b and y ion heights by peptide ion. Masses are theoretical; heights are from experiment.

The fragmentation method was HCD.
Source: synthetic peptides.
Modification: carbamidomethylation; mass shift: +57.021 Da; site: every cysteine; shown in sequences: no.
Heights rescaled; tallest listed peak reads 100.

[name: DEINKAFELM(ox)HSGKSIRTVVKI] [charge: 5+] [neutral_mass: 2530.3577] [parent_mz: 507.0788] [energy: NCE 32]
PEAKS
132.102 ... 66 <y(1)>
245.077 ... 100 <b(2)>
260.197 ... 28 <y(2)>
300.653 ... 1 <b(5)²⁺>
358.161 ... 6 <b(3)>
359.265 ... 3 <y(3)>
396.587 ... 2 <y(11)³⁺>
491.285 ... 14 <y(13)³⁺>
528.980 ... 25 <y(14)³⁺>
550.861 ... 11 <y(10)²⁺>
571.994 ... 18 <y(15)³⁺>
594.377 ... 22 <y(11)²⁺>
621.017 ... 31 <y(16)³⁺>
644.696 ... 31 <y(17)³⁺>
662.907 ... 20 <y(12)²⁺>
671.336 ... 12 <b(6)>
687.394 ... 18 <y(18)³⁺>
725.409 ... 15 <y(19)³⁺>
736.424 ... 8 <y(13)²⁺>
792.966 ... 9 <y(14)²⁺>
857.488 ... 3 <y(15)²⁺>
931.022 ... 4 <y(16)²⁺>
966.540 ... 5 <y(17)²⁺>

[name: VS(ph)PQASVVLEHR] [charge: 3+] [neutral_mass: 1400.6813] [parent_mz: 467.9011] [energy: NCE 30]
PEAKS
156.593 ... 3 <y(2)²⁺>
175.119 ... 18 <y(1)>
267.074 ... 10 <b(2)>
277.656 ... 18 <y(4)²⁺>
312.178 ... 43 <y(2)>
327.190 ... 13 <y(5)²⁺>
376.724 ... 4 <y(6)²⁺>
420.240 ... 5 <y(7)²⁺>
441.220 ... 51 <y(3)>
455.759 ... 12 <y(8)²⁺>
519.788 ... 7 <y(9)²⁺>
554.305 ... 100 <y(4)>
568.315 ... 20 <y(10)²⁺>
653.373 ... 67 <y(5)>
752.441 ... 21 <y(6)>
839.473 ... 32 <y(7)>
910.510 ... 35 <y(8)>
1038.569 ... 13 <y(9)>

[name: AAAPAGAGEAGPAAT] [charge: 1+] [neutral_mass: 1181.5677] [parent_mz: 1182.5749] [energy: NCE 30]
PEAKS
143.081 ... 4 <b(2)>
191.103 ... 1 <y(2)>
214.119 ... 4 <b(3)>
311.171 ... 12 <b(4)>
359.193 ... 41 <y(4)>
382.208 ... 11 <b(5)>
416.214 ... 27 <y(5)>
439.230 ... 38 <b(6)>
487.251 ... 18 <y(6)>
510.267 ... 47 <b(7)>
567.289 ... 19 <b(8)>
616.294 ... 7 <y(7)>
673.315 ... 19 <y(8)>
696.331 ... 77 <b(9)>
744.352 ... 4 <y(9)>
767.368 ... 55 <b(10)>
801.374 ... 18 <y(10)>
824.390 ... 46 <b(11)>
872.411 ... 4 <y(11)>
921.442 ... 20 <b(12)>
969.464 ... 100 <y(12)>
992.480 ... 24 <b(13)>
1040.501 ... 19 <y(13)>
1063.517 ... 22 <b(14)>

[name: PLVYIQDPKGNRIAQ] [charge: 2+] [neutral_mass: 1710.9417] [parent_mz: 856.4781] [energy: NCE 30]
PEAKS
147.076 ... 9 <y(1)>
211.144 ... 47 <b(2)>
310.213 ... 47 <b(3)>
442.259 ... 2 <y(8)²⁺>
473.276 ... 33 <b(4)>
487.299 ... 2 <y(4)>
563.802 ... 4 <y(10)²⁺>
586.360 ... 12 <b(5)>
601.342 ... 2 <y(5)>
620.344 ... 7 <y(11)²⁺>
658.363 ... 11 <y(6)>
691.383 ... 4 <b(12)²⁺>
701.875 ... 23 <y(12)²⁺>
714.419 ... 5 <b(6)>
747.925 ... 4 <b(13)²⁺>
751.410 ... 23 <y(13)²⁺>
783.444 ... 11 <b(14)²⁺>
786.458 ... 2 <y(7)>
807.952 ... 7 <y(14)²⁺>
829.445 ... 26 <b(7)>
883.511 ... 100 <y(8)>
998.538 ... 21 <y(9)>
1126.596 ... 28 <y(10)>
1239.680 ... 19 <y(11)>
1402.744 ... 19 <y(12)>
1501.812 ... 5 <y(13)>